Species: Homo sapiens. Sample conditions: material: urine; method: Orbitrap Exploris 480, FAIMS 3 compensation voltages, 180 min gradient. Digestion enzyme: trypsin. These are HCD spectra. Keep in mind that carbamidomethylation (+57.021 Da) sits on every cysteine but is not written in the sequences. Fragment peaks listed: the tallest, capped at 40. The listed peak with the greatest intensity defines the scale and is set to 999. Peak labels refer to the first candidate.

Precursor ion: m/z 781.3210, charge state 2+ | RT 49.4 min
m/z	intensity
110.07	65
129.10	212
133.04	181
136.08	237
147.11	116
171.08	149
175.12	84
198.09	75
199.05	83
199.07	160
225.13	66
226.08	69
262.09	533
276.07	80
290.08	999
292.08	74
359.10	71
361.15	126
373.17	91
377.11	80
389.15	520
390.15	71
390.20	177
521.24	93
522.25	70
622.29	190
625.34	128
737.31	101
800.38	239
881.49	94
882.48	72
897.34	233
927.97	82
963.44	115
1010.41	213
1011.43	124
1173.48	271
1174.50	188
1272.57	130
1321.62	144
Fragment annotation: 129.10 y1-18, 133.04 a1, 136.08 immonium Y, 147.11 y1, 262.09 a2, 276.07 int CD, 290.08 b2, 359.10 int CDT-18, 361.15 a3, 373.17 y3-17, 377.11 int CDT, 389.15 b3, 390.20 y3, 521.24 y4, 622.29 y5, 737.31 y6, 897.34 y7, 1173.48 y9, 1272.57 y10
Possible sequences: {"CEVYLCDTMNEK": "99%"}
Theoretical neutral mass: 1560.6259 Da | Precursor mass error: +1.0 ppm | Protein: Uromodulin (UMOD, P07911) | Position in protein: 566-577 | Organism: Homo sapiens | Measured neutral mass: 1560.627 Da | Termini: one end was not made by the enzyme | Order not shown by the fragments: C1-E2, Y4-L5, N10-E11